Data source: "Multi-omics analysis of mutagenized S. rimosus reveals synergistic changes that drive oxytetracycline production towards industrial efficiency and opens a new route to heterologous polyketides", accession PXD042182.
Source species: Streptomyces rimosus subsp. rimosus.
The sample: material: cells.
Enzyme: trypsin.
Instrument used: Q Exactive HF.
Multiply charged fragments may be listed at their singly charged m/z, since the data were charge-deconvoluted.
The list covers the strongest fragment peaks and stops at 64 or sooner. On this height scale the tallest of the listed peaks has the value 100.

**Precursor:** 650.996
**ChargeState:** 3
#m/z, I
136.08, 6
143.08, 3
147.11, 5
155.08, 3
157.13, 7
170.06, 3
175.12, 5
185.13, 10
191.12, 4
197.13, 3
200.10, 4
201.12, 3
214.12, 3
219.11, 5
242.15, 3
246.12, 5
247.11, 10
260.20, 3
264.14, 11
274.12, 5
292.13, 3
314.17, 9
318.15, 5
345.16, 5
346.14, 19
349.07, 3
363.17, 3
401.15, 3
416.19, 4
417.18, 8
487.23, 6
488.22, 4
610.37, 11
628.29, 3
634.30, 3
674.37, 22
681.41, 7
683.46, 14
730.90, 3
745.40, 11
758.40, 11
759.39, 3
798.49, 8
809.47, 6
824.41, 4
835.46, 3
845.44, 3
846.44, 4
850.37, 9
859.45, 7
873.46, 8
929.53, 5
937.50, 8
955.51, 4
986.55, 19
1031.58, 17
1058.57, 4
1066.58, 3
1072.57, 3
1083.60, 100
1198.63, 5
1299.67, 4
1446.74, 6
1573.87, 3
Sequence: QYAAAFTDPGMDARPVLK
Reliability: almost certain, 99%
PTMs: none; Elemental formula: C87H135N23O26S; Backbone bonds with an ion: 13 of 17; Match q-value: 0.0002; Taxon: Streptomyces rimosus; Neutral mass: 1949.966 Da
Assignments: 136.08 imm(Y), 143.08 internal-AA, 147.11 y1, 155.08 internal-PG, 191.12 internal-AF-28, 197.13 internal-PV, 214.12 internal-AAA, 219.11 internal-AF, 260.20 y2, 264.14 a2, 274.12 b2-18, 292.13 b2, 345.16 b3-18, 346.14 b3-17, 363.17 b3, 401.15 internal-DPGM, 416.19 b4-18, 417.18 b4-17, 487.23 b5-18, 488.22 b5-17, 628.29 internal-PGMDAR, 634.30 b6-18, 683.46 y6, 759.39 y14^2, 798.49 y7, 850.37 b8-18, 929.53 y8, 986.55 y9, 1066.58 y10-17, 1083.60 y10, 1198.63 y11, 1299.67 y12, 1446.74 y13